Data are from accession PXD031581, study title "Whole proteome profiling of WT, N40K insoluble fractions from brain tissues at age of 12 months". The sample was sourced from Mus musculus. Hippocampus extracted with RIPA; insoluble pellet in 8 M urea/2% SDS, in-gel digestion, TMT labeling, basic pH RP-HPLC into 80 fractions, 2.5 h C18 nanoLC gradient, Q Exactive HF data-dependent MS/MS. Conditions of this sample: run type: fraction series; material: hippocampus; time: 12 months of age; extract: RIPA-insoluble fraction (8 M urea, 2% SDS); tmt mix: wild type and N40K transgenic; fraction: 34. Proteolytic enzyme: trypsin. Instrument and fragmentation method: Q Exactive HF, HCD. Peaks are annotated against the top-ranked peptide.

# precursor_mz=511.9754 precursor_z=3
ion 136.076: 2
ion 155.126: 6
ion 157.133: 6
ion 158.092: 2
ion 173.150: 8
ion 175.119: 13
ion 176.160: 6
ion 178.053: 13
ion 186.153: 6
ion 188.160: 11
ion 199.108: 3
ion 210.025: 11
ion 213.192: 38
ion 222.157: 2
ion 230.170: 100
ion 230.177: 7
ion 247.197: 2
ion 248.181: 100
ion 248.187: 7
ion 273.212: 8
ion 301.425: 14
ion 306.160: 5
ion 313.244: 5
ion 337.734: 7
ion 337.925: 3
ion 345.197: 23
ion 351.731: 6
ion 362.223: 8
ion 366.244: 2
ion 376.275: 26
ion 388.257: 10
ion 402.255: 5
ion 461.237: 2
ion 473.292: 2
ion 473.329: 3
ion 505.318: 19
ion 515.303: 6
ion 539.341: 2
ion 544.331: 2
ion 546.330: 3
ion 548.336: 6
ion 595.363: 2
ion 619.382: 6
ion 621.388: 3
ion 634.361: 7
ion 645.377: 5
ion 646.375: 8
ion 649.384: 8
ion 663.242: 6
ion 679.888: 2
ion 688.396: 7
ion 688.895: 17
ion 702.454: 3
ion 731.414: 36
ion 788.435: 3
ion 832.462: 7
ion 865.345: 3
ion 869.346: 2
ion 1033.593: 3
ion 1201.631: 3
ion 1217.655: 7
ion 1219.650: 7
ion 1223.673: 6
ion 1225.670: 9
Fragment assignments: y1 = 376.275; y2 = 505.318; y3 = 634.361; y4 = 731.414; y5 = 832.462; y6^2+ = 595.363; b1 = 345.197; b2 = 702.454; b2^2+ = 351.731; b3^2+ = 402.255; b5^2+ = 515.303; whole tag = 230.170
ID: (tmt)-DK(tmt)TPEEK(tmt)
Est. probability: 99%
Runners-up: none
Molecular formula: C59[13C]12H119N12[15N]3O21
Calculated monoisotopic mass: 1532.9019 Da
Cleavages seen: 6 of 6
Protein's organism: Mus musculus